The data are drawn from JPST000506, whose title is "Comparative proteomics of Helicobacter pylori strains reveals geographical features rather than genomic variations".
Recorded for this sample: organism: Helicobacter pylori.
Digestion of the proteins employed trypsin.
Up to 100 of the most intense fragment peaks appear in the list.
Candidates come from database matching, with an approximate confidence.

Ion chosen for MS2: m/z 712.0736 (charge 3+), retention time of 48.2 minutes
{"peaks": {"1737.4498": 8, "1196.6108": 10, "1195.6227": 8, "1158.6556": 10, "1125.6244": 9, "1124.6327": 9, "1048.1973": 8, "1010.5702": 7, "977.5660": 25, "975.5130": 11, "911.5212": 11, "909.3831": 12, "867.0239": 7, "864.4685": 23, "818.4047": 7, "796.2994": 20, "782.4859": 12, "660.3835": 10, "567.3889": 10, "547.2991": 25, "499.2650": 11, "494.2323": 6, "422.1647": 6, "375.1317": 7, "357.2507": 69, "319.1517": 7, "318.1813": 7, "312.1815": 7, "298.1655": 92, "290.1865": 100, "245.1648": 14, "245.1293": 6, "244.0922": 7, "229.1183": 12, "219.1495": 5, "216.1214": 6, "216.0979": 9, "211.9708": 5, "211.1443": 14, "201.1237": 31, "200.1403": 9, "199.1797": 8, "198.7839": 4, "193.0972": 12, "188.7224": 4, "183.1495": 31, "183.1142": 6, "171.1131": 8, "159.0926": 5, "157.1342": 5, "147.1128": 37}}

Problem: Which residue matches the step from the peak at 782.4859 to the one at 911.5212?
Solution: Gap of 129.0353 observed, consistent with residue mass 129.0426 for glutamate (E).

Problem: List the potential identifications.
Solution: [Carbamidomethyl]-LFPLHQALFVETNPIPIK - good, 85%; else something else - speculative, 15%

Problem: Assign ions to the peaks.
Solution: 147.1128 is y(1), 171.1131 is b(1), 183.1495 is int. PL-CO, 201.1237 is int. VE-CO, 211.1443 is int. PL, 216.0979 is int. TN, 229.1183 is int. VE, 245.1293 is int. FP, 290.1865 is a(2), 318.1813 is b(2), 357.2507 is y(3), 547.2991 is int. PLHQA, 567.3889 is y(5), 660.3835 is int. PLHQAL, 782.4859 is y(7), 864.4685 is b(7), 911.5212 is y(8), 977.5660 is b(8), 1124.6327 is b(9)

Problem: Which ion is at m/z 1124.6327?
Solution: What appears at m/z 1124.6327 is b(9), namely the first 9 residues (LFPLHQALF), charge 1+.

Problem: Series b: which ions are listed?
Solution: b1, b2, b7, b8 and b9.